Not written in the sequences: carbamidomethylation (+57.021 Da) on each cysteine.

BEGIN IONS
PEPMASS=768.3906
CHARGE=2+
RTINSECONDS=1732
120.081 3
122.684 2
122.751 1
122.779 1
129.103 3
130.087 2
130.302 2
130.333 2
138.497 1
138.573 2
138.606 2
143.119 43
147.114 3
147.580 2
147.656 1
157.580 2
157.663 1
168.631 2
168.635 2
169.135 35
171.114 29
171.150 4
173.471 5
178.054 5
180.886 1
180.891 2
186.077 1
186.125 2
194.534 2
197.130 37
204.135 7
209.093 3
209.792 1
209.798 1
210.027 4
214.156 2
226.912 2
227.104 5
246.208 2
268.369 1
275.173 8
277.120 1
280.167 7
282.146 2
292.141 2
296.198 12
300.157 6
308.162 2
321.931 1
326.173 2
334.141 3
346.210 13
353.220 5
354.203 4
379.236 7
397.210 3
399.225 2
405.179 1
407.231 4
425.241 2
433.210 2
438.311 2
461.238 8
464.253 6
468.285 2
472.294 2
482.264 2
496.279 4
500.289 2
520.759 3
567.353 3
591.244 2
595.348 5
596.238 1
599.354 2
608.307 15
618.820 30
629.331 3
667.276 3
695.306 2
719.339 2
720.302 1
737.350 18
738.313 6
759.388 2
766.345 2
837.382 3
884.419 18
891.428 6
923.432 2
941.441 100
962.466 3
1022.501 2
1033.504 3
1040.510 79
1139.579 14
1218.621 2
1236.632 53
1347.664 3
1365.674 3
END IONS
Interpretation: GIEPVVGFEFDAAGK, 99%
Theoretical neutral mass: 1534.7668 Da
Share of listed intensity explained: 83%
Bonds covered: 13 of 14
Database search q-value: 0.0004
Order not shown by the fragments: G1-I2
Ion assignments: imm(F) = 120.081, y1-18 = 129.103, y1-17 = 130.087, a2 = 143.119, y1 = 147.114, int(PV-28) = 169.135, b2 = 171.114, y2-18 = 186.125, int(PV) = 197.130, y2 = 204.135, int(EP-18) = 209.093, int(EP) = 227.104, y3 = 275.173, int(FE) = 277.120, b3-18 = 282.146, int(PVV) = 296.198, b3 = 300.157, int(EPV-18) = 308.162, int(EPV) = 326.173, int(GFE) = 334.141, y4 = 346.210, int(PVVG) = 353.220, b4 = 397.210, int(FDAA) = 405.179, int(EPVV) = 425.241, int(VGFE) = 433.210, y5 = 461.238, a5 = 468.285, b5 = 496.279, int(PVVGF) = 500.289, y10^2 = 520.759, a6 = 567.353, b6 = 595.348, y6 = 608.307, y12^2 = 618.820, int(PVVGFE) = 629.331, y7-18 = 719.339, y7 = 737.350, p-18^2 = 759.388, y8 = 884.419, y9-18 = 923.432, y9 = 941.441, y10-18 = 1022.501, y10 = 1040.510, y11 = 1139.579, y12-18 = 1218.621, y12 = 1236.632, y13-18 = 1347.664, y13 = 1365.674

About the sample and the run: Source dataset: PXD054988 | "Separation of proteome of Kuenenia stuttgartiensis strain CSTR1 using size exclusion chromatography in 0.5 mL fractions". In terms of species, the sample is from Candidatus Kuenenia stuttgartensis. Recorded for this sample: run type: fraction series; strain: CSTR1; material: cell extract; extract: size exclusion fraction F4 (0.5 mL); fraction: F4. Cleavage enzyme: trypsin. The peptide ions were fragmented by HCD; the mass spectrometer was Orbitrap Fusion.